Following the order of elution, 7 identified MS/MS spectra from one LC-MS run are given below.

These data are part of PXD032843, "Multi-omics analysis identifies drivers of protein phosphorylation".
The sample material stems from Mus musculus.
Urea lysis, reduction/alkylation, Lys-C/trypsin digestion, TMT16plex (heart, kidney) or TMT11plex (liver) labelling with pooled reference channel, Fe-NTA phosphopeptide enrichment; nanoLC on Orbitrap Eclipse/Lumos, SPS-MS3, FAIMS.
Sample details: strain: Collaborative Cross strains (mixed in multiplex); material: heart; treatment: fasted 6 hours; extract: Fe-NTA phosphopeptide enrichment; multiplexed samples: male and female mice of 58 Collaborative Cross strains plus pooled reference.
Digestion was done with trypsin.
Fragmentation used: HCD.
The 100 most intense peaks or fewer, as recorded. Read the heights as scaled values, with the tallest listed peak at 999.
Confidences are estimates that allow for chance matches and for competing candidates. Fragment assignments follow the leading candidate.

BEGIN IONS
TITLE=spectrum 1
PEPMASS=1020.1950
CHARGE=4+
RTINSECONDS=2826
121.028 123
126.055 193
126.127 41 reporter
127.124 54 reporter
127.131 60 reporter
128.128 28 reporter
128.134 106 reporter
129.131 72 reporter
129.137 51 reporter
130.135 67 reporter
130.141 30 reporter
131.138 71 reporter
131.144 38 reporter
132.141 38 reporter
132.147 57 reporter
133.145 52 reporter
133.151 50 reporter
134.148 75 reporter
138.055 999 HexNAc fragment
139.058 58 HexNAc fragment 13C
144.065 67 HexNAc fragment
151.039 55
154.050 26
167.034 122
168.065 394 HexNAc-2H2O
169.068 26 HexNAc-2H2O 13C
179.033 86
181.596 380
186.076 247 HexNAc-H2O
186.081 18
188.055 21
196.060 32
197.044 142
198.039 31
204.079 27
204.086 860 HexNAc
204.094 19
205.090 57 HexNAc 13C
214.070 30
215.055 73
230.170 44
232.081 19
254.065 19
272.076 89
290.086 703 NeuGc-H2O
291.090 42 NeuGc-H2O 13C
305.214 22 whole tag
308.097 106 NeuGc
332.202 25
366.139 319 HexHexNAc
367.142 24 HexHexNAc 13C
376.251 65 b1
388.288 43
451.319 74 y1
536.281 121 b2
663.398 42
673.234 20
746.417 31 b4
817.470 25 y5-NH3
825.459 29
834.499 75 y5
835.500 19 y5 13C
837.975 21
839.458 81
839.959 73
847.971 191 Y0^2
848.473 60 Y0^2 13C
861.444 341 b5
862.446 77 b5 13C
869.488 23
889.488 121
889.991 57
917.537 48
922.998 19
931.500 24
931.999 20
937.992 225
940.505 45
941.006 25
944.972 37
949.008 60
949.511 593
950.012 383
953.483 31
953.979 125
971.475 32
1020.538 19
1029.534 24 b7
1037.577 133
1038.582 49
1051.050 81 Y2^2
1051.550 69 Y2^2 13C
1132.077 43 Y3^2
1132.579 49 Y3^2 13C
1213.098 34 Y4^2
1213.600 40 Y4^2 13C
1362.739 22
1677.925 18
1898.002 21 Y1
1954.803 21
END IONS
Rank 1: (+304.21)-AC(+57.02)PLDPATNK(+304.21) with an N-glycan of about 2383 Da, composition not settled
Certainty: strong

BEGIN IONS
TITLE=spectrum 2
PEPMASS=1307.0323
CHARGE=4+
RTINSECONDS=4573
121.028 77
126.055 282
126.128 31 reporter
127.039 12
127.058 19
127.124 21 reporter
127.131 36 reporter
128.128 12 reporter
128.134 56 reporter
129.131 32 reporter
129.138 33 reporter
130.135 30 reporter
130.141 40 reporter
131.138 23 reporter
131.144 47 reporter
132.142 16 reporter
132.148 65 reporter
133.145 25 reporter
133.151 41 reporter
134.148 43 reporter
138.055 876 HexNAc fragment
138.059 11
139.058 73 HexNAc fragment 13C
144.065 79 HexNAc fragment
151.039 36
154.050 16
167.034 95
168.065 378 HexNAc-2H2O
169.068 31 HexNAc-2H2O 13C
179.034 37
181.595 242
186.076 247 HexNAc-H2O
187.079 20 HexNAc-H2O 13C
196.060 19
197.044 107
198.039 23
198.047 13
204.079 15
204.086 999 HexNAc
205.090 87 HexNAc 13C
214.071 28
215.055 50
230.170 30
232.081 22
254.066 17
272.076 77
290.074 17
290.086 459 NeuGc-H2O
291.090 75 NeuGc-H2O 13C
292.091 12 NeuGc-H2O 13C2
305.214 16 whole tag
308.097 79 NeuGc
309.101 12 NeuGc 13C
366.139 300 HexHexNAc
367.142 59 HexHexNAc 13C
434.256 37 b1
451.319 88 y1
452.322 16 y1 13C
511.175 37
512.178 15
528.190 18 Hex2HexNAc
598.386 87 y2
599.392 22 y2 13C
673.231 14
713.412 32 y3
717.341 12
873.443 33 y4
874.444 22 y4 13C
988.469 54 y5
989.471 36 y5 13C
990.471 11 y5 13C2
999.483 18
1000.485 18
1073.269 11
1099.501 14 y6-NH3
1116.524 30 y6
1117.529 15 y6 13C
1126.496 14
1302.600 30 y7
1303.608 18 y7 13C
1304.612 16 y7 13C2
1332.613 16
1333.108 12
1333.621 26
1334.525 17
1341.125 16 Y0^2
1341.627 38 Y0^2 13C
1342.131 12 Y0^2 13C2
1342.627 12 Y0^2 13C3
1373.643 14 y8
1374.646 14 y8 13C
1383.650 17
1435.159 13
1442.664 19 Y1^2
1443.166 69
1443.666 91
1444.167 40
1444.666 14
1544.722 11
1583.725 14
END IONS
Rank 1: (+304.21)-EGN(+2543.85)C(+57.02)SAQSGLAWQDC(+57.02)DFK(+304.21)
Certainty: strong
Elemental formula: C196[13C]14H328N34[15N]4O110S2; Theoretical neutral mass: 5224.1033 Da; Bonds covered: 9 of 17; From protein: Kininogen-1 (Kng1, O08677)

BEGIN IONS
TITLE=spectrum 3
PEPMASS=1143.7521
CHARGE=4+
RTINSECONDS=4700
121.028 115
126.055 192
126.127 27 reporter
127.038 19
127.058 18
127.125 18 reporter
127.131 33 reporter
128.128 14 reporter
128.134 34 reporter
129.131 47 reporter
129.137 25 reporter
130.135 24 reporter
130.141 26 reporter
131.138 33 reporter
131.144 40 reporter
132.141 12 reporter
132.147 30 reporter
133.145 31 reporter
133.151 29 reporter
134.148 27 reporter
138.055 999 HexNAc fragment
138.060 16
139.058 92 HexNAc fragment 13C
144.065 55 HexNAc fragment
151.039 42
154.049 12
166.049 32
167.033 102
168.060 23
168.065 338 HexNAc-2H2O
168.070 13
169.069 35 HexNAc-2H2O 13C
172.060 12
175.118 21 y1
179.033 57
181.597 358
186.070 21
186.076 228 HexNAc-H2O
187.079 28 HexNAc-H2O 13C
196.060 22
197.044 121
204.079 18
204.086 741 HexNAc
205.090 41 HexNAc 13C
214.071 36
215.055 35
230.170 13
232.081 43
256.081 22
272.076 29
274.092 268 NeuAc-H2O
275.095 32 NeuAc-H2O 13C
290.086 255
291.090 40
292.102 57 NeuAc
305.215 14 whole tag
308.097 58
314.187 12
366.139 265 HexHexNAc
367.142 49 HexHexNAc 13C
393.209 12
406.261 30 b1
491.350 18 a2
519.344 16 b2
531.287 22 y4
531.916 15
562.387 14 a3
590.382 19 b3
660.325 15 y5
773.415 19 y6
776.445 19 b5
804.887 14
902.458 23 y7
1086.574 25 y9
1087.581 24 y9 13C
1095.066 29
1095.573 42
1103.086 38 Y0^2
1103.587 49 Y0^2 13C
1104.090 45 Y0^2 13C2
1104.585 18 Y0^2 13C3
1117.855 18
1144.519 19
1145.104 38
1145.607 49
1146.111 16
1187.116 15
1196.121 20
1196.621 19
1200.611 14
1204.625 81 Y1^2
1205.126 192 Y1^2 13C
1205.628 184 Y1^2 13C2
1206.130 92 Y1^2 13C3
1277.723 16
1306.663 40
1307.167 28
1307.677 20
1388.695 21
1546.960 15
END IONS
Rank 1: (+304.21)-TLAGENQTALEIEELNR, glycosylated (about 2367 Da of glycan, composition uncertain)
Certainty: strong

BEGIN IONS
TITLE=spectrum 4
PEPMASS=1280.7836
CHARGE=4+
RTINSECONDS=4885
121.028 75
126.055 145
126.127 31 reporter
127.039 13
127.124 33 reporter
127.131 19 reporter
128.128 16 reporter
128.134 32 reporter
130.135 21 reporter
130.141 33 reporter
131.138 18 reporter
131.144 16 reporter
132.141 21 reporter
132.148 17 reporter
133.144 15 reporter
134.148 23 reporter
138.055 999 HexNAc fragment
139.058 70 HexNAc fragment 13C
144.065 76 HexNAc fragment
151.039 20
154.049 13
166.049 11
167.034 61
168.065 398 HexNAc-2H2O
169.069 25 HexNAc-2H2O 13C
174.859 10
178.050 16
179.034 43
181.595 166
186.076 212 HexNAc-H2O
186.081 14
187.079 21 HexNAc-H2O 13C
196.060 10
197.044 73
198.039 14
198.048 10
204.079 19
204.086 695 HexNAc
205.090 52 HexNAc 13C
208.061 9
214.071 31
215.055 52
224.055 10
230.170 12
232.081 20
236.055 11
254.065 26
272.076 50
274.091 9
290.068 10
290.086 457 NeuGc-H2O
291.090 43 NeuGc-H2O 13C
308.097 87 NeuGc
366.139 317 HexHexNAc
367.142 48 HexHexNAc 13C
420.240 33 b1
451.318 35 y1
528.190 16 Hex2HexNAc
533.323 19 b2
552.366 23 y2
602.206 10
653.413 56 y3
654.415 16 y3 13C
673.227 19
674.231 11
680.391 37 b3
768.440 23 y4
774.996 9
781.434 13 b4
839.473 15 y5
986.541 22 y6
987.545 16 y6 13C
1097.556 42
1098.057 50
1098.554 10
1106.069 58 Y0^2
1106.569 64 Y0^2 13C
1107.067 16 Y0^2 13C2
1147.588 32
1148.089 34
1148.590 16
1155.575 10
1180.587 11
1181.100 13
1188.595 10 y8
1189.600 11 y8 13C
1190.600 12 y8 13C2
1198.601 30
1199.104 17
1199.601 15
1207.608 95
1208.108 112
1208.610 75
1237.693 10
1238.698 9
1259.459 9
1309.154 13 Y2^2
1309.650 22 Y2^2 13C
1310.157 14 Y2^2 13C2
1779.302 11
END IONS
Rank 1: (+304.21)-DLFTN(+2908.98)QSDFADTTK(+304.21)
Certainty: strong
Elemental formula: C194[13C]14H329N27[15N]4O115; Theoretical neutral mass: 5119.1200 Da; Bonds covered: 11 of 13; From protein: Corticosteroid-binding globulin (Serpina6, Q06770)

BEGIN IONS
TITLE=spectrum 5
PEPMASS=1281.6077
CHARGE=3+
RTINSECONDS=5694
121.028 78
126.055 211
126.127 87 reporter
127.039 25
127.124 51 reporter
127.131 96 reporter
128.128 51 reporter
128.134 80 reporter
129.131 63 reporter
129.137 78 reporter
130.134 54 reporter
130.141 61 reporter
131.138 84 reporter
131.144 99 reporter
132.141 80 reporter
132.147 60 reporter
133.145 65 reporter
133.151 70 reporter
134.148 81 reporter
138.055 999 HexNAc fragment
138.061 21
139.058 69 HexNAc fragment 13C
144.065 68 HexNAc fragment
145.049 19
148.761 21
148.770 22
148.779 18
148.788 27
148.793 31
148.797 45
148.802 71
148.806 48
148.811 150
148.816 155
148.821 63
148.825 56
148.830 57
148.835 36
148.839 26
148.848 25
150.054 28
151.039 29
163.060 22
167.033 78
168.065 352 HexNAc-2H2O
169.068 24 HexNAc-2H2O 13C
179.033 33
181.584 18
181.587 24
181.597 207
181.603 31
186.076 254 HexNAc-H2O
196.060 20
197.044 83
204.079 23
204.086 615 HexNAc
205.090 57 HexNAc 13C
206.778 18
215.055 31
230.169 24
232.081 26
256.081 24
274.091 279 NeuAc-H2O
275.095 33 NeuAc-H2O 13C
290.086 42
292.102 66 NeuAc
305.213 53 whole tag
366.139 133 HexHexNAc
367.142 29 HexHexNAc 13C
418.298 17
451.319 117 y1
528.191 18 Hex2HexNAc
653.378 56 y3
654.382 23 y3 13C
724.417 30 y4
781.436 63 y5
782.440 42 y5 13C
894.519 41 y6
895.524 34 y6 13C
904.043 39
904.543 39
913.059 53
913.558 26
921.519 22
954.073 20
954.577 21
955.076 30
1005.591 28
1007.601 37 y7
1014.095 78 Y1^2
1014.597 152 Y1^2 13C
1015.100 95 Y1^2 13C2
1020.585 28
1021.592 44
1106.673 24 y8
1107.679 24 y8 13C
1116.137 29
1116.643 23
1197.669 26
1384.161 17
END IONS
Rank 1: (+304.21)-NLSVVILGASDK(+304.21) with an N-glycan of about 2019 Da, composition not settled
Certainty: strong

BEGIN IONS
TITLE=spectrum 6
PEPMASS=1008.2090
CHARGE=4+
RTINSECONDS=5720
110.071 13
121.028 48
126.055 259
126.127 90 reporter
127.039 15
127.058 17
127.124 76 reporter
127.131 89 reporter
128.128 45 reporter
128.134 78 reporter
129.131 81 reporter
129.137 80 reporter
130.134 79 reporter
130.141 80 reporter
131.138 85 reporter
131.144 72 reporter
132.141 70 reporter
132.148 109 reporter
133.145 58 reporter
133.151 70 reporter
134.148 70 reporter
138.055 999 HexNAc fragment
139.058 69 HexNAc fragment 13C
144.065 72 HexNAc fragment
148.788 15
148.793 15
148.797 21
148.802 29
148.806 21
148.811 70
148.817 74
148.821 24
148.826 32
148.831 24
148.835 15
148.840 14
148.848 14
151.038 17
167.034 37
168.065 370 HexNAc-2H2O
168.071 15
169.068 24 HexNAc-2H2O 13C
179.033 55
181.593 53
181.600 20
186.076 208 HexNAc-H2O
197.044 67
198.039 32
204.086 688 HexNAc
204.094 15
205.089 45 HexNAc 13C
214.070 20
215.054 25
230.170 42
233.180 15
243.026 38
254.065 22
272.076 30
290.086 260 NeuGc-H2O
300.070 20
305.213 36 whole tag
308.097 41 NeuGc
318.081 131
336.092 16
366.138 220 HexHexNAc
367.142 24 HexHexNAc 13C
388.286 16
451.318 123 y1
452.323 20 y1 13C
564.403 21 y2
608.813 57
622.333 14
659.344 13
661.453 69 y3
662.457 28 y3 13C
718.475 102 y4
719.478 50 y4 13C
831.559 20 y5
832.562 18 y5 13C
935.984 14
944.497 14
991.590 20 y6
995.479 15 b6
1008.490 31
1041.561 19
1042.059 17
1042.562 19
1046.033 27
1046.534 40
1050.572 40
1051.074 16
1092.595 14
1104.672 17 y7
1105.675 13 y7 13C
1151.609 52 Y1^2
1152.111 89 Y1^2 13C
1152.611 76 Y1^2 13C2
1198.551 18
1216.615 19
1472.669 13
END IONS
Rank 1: (+304.21)-N(+1929.67)STLC(+57.02)DLC(+57.02)IGPLK(+304.21) at M+1
Certainty: strong
Elemental formula: C151[13C]14H276N24[15N]4O81S2; Theoretical neutral mass: 4027.8131 Da; Bonds covered: 7 of 12

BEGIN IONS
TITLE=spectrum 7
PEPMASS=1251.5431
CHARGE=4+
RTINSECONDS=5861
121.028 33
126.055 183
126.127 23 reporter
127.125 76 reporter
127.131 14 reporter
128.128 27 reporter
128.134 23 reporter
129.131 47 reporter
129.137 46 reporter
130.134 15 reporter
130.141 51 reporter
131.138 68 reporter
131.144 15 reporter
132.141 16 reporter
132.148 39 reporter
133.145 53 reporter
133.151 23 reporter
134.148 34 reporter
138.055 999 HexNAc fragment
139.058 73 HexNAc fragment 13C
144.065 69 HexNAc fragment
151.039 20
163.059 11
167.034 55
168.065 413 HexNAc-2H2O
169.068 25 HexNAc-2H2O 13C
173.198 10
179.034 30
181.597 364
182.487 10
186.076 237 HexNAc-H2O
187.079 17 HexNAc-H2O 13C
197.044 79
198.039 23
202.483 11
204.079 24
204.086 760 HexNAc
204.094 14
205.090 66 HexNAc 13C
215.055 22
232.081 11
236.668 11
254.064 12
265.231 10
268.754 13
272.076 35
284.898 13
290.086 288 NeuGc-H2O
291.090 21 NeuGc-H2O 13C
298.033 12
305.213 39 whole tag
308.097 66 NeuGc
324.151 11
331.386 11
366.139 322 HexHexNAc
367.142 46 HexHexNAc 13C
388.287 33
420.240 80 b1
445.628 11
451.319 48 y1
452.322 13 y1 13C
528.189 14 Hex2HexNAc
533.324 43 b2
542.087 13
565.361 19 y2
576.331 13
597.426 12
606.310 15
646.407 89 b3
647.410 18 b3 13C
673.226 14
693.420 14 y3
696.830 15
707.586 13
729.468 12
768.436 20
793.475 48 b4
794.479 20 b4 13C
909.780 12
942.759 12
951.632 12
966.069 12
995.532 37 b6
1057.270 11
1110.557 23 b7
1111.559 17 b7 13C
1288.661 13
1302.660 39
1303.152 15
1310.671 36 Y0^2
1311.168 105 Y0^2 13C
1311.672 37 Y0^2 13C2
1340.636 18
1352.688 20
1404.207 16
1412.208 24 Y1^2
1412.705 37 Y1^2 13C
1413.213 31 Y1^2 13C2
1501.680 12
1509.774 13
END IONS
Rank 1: (+304.21)-DLLFSDDTEC(+57.02)LSNLQNK(+304.21), glycosylated (about 2383 Da of glycan, composition uncertain)
Certainty: strong